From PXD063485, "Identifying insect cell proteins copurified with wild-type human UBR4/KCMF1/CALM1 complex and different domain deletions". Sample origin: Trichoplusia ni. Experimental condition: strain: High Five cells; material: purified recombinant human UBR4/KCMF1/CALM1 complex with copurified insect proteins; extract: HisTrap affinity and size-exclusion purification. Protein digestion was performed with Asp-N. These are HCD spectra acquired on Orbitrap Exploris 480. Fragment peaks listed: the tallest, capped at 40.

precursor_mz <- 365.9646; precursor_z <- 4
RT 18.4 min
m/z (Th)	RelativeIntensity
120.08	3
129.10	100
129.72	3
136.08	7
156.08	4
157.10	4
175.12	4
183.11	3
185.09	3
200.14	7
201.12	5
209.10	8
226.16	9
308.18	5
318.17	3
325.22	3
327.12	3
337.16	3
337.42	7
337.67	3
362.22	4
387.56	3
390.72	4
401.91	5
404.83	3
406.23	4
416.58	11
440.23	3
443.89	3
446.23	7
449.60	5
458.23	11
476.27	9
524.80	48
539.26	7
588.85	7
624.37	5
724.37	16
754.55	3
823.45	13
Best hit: GGVAKPKVGKSRNY
Confidence: secure
Modified residues: none
Molecular formula: C64H109N21O18
Calculated mass: 1459.8259 Da
Precursor error: +2.3 ppm
Protein match: Large ribosomal subunit protein eL6 (LOC113503104, A0A7E5WJ27)
Residues: 18-31
Species: Trichoplusia ni
Peak annotations:
immonium Y 136.08
internal PKV 325.22
y(11)+++ 416.58
y(12)+++ 449.60
y(8)++ 476.27
y(9)++ 524.80
y(4) 539.26
y(10)++ 588.85
y(11)++ 624.37
y(6) 724.37
y(7) 823.45